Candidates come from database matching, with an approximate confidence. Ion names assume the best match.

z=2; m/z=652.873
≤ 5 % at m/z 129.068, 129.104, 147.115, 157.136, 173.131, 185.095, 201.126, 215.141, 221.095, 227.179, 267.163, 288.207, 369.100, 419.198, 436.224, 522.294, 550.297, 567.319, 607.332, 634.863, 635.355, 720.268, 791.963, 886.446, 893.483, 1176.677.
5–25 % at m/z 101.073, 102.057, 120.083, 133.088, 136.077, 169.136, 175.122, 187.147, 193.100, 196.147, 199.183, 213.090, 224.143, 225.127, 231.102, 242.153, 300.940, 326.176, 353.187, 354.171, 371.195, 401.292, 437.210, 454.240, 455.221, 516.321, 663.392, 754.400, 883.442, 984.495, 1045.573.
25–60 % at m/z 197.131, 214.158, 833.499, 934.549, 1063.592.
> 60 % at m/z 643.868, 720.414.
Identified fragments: a1 = 101.073, imm(E) = 102.057, imm(F) = 120.083, y1 = 175.122, internal TL-CO = 187.147, internal TL-H2O = 197.131, internal LL-CO = 199.183, internal ET-H2O = 213.090, a2 = 214.158, internal TL = 215.141, b2-H2O = 224.143, b2-NH3 = 225.127, internal LL = 227.179, internal ET = 231.102, b2 = 242.153, y2 = 288.207, b3-H2O = 353.187, b3-NH3 = 354.171, b3 = 371.195, y3 = 401.292, b4-H2O = 454.240, b4-NH3 = 455.221, y4 = 516.321, b5-H2O = 567.319, prec-H2O++ = 643.868, y5 = 663.392, y6 = 720.414, y7 = 833.499, b8-H2O = 886.446, y8 = 934.549, y9-H2O = 1045.573, y9 = 1063.592, y10 = 1176.677
Likeliest peptide: QLETLGFDLLR [near certain, 99%]
PTMs: none
Monoisotopic mass: 1303.7136 Da
Intensity explained: 76%
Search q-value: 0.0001
Taxon: Brochothrix thermosphacta
Measured neutral mass: 1303.731 Da

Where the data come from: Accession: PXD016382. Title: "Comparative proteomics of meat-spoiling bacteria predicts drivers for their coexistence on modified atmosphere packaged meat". Conditions of this sample: material: bacterial cells; medium: meat simulation medium; time: exponential growth phase. Proteins were subjected to digestion with trypsin. The spectra come from Q Exactive HF-X, and fragmentation was by HCD.